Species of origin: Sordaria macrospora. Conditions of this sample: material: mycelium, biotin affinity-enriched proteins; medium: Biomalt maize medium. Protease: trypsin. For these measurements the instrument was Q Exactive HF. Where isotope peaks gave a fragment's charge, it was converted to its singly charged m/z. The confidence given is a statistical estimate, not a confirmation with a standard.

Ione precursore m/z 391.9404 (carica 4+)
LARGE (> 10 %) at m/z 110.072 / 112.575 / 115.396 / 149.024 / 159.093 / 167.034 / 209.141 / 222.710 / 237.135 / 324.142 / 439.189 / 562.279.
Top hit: HVSDVAAWHHSYR [very likely]
Modifications: none; Formula: C70H97N23O19; Theoretical neutral mass: 1563.7331 Da; Precursor error: -0.4 ppm; Matched intensity: 53%; Bonds covered: 3 of 12; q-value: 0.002; Neutral mass: 1563.732 Da
Annotation:
ion	m/z
imm(H)	110.072
b2	237.135
a2	209.141
b4	439.189
y4	562.279
imm(W)	159.093